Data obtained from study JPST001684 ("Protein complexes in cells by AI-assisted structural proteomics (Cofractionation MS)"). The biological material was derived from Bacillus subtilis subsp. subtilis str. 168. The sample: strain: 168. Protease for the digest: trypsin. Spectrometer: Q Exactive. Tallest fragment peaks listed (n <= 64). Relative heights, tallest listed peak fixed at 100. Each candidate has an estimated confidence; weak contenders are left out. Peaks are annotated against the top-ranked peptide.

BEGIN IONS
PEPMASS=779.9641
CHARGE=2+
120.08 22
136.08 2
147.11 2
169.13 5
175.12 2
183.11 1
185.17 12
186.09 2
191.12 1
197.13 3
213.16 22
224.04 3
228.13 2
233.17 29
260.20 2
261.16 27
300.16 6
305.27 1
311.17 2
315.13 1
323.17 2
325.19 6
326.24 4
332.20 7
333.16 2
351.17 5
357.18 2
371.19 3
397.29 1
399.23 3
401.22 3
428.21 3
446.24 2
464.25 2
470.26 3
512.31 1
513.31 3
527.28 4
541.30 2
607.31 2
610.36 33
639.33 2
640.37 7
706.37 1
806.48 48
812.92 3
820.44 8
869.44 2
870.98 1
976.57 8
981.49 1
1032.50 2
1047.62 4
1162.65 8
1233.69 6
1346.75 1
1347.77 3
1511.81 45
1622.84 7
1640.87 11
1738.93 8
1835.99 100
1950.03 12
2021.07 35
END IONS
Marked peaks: 147.11 y1, 260.20 y2, 513.31 y5, 610.36 y6, 806.48 y8, 976.57 y10, 1047.62 y11, 1162.65 y12, 1233.69 y13, 1346.75 y14, 213.16 b2, 326.24 b3, 397.29 b4, 512.31 b5, 640.37 b7, 185.17 a2, 300.16 internal IAD, 315.13 internal ADAG, 351.17 internal VPD[-18.0106]G, 357.18 internal DAGL, 371.19 internal IADA, 399.23 internal VIAD, 464.25 internal PD[-18.0106]GVL
Possible sequences:
* IVIADAGLPVPD[-18.0106]GVLK 85%
* anything else 15%
Modifications: dehydration on D12
Elemental formula: C73H123N17O20
Calculated mass: 1557.9130 Da
Precursor error: +0.4 ppm
Share of listed intensity explained: 33%
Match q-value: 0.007
From protein: D-ribose pyranase (rbsD, P36946)
Residues: 24-39
Neutral mass: 1557.914 Da
Residues the ladder does not order: I1-V2, P9-V10, D12-V14